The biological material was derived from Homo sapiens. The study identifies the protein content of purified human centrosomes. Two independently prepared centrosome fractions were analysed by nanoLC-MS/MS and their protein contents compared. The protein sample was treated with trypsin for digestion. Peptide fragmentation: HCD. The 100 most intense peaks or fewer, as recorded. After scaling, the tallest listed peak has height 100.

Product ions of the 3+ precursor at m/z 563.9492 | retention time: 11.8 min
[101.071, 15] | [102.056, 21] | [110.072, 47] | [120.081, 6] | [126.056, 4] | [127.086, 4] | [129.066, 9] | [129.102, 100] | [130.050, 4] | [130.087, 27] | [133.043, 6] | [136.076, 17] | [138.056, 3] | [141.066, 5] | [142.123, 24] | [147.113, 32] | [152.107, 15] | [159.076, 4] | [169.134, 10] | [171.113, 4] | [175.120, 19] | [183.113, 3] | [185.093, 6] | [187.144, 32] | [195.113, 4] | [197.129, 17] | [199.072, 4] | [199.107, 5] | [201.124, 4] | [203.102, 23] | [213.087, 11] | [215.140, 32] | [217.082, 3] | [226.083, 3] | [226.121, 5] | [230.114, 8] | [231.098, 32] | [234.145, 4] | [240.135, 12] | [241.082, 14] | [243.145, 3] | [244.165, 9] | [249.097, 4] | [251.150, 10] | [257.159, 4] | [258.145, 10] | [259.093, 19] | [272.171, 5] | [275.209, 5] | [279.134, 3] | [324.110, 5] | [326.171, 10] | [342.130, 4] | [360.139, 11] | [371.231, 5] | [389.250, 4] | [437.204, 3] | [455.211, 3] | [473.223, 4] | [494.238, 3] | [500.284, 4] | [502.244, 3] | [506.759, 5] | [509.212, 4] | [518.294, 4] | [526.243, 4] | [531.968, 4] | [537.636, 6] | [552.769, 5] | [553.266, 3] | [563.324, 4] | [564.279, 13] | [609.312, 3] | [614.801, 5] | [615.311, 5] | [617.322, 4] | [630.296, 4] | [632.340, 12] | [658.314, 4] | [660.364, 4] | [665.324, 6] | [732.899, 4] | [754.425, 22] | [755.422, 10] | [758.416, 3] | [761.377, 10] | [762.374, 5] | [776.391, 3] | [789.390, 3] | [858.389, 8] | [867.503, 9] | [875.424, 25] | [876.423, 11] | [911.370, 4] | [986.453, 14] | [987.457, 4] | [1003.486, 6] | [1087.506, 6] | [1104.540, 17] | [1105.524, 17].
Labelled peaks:
147.113	y1
275.209	y2
389.250	y3
518.294	y4
632.340	y5
761.377	y6
875.424	y7
1003.486	y8
502.244	y8^2
1104.540	y9
552.769	y9^2
609.312	y10^2
215.140	b2
473.223	b4
129.102	y1-18
130.087	y1-17
500.284	y4-18
615.311	y5-17
858.389	y7-17
986.453	y8-17
1087.506	y9-17
665.324	y11-17^2
197.129	b2-18
326.171	b3-18
455.211	b4-18
187.144	a2
342.130	int TEE-18
360.139	int TEE
101.071	imm Q
102.056	imm E
553.266	y9^2 iso1
762.374	y6 iso1
876.423	y7 iso1
987.457	y8-17 iso1
Proposed sequence: LTEELTQNENENKK - 99%
Mods: none
Precursor error: +2.4 ppm
Matched intensity: 46%
Protein: Centrosomal protein of 128 kDa (CEP128, Q6ZU80)
Organism: Homo sapiens